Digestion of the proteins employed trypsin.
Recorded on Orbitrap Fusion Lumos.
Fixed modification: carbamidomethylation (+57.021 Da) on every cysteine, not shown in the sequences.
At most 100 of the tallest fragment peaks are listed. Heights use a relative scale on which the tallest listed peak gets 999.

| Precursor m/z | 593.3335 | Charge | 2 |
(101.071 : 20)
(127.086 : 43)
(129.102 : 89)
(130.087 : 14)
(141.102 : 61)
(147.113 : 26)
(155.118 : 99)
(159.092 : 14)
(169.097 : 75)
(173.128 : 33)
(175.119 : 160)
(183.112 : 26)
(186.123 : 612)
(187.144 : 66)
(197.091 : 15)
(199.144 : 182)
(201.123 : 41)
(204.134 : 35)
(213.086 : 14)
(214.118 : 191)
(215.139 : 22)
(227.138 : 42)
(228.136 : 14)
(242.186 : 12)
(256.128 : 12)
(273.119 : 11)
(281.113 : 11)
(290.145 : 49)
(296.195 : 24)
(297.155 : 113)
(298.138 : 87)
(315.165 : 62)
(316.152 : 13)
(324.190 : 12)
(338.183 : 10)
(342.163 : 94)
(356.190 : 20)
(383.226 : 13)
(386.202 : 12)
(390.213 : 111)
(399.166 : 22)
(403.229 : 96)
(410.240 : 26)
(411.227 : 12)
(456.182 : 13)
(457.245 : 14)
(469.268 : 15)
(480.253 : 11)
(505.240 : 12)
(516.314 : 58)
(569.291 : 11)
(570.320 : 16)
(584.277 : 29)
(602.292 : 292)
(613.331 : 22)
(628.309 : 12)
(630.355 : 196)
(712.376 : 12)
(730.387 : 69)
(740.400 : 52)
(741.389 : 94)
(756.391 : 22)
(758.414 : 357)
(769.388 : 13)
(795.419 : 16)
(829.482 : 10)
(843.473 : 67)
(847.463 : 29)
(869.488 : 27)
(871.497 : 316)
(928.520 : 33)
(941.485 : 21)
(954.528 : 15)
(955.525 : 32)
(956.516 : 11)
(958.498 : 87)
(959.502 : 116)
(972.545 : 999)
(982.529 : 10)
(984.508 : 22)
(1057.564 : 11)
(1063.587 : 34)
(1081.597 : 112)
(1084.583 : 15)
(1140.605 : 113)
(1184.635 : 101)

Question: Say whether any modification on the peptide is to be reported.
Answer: Negative.

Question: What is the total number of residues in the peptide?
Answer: The peptide has 10 residues.

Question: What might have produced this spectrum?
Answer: NVTLQNIIDR
Conf.: 99%

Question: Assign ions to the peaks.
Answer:
972.545: y8
186.123: a2
758.414: y6
871.497: y7
630.355: y5
214.118: b2
175.119: y1
297.155: b3-H2O
403.229: y3
741.389: y6-NH3
298.138: b3-NH3
187.144: int TL-CO
315.165: b3
516.314: y4
740.400: y6-H2O
290.145: y2
201.123: int VT
173.128: int VT-CO
955.525: y8-NH3
410.240: b4-H2O
183.112: int VT-H2O
613.331: y5-NH3
215.139: int TL
356.190: int LQN
101.071: immonium Q
954.528: y8-H2O
197.091: b2-NH3
411.227: b4-NH3
386.202: y3-NH3
273.119: y2-NH3

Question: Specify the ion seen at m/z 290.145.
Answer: m/z 290.145 represents y2, namely the last 2 residues (DR), charge 1+.

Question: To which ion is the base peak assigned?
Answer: The ion y8 gives the peak at m/z 972.545; it corresponds to the last 8 residues (TLQNIIDR), charge 1+.

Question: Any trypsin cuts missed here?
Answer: None.